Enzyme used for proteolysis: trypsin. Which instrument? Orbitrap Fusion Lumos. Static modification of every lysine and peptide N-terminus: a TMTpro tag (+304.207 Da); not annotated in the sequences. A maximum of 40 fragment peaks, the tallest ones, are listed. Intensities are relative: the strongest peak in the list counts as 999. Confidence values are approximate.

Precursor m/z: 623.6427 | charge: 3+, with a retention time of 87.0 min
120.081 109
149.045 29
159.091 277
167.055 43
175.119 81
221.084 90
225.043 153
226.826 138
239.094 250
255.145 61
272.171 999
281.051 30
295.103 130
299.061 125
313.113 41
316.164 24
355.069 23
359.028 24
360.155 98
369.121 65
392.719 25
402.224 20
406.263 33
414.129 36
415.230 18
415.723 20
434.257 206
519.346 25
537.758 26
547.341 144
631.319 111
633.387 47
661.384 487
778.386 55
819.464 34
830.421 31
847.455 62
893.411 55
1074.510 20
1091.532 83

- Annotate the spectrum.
  120.081 -> imm. F, 159.091 -> imm. W, 175.119 -> y1+, 255.145 -> y2-NH3+, 272.171 -> y2+, 316.164 -> y5++, 360.155 -> int. DFP, 406.263 -> a1+, 434.257 -> b1+, 519.346 -> a2+, 547.341 -> b2+, 631.319 -> y5+, 633.387 -> a3+, 661.384 -> b3+, 778.386 -> y6+, 819.464 -> a4+, 847.455 -> b4+, 893.411 -> y7+, 1074.510 -> b6-NH3+, 1091.532 -> b6+

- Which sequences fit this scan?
  ELNWEDFPFDPR
How sure: confident, 99%

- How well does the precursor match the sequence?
  -0.2 ppm, based on a calculated m/z of 623.6428.